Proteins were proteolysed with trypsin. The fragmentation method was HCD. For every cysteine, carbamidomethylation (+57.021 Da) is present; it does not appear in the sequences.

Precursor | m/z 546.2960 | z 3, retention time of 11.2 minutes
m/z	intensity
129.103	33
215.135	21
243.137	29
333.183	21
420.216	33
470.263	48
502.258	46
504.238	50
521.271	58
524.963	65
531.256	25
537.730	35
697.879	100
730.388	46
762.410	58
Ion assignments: y3 (333.183), y4 (420.216), y5 (521.271), y12(2+) (697.879), y13(2+) (762.410), b2 (243.137), b8(2+) (502.258), y5-17 (504.238), a2 (215.135), prec-64(3+) (524.963)
Best hit: IETM(ox)REKVLTSSAR
Probability correct: 0.90
Theoretical neutral mass: 1635.8614 Da
Matched intensity: 72%
Backbone bonds with an ion: 6 of 13
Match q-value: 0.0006
Neutral mass: 1635.866 Da